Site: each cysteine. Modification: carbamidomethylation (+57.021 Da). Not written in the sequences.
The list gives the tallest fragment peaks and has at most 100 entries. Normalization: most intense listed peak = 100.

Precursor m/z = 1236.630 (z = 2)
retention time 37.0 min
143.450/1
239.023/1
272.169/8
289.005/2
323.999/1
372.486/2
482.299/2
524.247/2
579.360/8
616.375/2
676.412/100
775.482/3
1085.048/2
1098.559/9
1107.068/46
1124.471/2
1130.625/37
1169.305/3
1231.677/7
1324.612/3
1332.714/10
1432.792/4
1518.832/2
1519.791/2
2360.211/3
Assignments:
272.169 y2
579.360 y5
676.412 y6
775.482 y7
1130.625 y11
1231.677 y12
1332.714 y13
1518.832 y15
1107.068 y23^2
1098.559 y23-NH3^2
1324.612 b15-H2O
524.247 int. PPAGSN
Candidate: ATSPPAGSNGNSVTTPGNSVPPPLPR
ID confidence: 0.90
Modifications: none
Calculated monoisotopic mass: 2471.2405 Da
Share of listed intensity explained: 90%
Bonds covered: 9 of 25
Protein: WD repeat-containing protein 20 (WDR20, Q8TBZ3)
Taxon: Homo sapiens
Order not shown by the fragments: A1-S3, P4-N11, S12-V13, P16-S19, P22-L24, P25-R26

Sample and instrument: The sample originates from Homo sapiens. Fragment ions were generated by HCD.